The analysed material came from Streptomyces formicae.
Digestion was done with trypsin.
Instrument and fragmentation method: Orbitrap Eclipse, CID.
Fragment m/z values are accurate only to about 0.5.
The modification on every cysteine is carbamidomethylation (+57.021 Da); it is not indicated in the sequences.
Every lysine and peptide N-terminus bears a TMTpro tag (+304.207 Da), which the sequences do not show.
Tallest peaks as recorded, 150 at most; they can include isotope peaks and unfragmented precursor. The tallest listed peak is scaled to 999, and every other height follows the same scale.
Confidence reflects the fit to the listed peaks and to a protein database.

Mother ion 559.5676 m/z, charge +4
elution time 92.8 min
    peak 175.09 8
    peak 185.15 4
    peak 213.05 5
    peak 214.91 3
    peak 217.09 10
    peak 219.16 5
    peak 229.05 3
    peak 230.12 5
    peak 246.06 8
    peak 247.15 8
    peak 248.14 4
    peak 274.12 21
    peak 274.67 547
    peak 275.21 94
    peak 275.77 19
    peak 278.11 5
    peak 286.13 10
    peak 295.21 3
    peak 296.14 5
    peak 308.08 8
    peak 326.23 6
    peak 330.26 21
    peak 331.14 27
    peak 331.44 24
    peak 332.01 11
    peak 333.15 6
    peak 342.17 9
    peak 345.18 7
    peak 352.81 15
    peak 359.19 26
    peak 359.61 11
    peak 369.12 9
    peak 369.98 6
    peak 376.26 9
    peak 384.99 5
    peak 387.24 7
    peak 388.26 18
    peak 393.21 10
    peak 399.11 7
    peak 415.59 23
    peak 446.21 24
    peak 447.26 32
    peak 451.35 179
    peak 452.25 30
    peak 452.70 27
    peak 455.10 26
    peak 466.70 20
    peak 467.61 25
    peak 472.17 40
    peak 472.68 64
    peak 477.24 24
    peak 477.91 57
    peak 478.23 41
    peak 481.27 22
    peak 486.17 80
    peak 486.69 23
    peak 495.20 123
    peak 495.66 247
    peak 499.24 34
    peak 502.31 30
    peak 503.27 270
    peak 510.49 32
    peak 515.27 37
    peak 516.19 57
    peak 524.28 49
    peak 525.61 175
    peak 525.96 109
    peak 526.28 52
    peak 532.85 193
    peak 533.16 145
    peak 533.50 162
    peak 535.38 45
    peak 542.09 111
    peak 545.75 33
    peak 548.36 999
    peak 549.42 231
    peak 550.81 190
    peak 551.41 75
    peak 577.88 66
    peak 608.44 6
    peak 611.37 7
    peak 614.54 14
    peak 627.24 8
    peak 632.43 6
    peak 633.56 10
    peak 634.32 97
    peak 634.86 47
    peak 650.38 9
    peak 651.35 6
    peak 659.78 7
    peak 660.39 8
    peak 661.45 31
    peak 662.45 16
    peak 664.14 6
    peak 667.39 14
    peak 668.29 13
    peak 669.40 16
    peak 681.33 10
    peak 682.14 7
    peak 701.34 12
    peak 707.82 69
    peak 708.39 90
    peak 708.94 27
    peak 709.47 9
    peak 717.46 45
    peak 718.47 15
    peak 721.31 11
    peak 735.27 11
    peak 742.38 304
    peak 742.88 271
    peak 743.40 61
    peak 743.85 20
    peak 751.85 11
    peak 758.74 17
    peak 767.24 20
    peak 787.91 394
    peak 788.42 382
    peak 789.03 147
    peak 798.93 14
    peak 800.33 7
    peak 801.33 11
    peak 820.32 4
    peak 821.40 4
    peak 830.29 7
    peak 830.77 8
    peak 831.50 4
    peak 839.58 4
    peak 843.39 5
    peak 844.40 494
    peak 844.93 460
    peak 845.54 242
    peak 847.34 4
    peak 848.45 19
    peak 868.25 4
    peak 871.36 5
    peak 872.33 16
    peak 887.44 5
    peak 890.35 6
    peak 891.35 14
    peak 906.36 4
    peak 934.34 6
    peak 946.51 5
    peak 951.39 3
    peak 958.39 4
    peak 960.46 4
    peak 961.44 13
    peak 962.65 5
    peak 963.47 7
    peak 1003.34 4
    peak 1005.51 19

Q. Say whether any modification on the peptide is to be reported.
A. No reportable modification.

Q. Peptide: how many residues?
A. The peptide has 15 residues.

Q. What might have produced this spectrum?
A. DAGDLAHGLLFCLPK
Confidence: good
Also possible: none

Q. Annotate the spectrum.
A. 451.35 [y1] | 661.45 [y3] | 577.88 [b9²⁺] | 634.32 [b10²⁺] | 787.91 [b12²⁺] | 274.67 [y2²⁺ or b3²⁺] | 548.36 [y2 or b3] | 844.40 [b13²⁺ or y12²⁺] | 452.25 [y1 isotope] | 662.45 [y3 isotope]

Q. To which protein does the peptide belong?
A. N-acetyltransferase domain-containing protein (KY5_0142, A0A291Q0F5), residues 102 to 116.

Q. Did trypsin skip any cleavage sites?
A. No, none.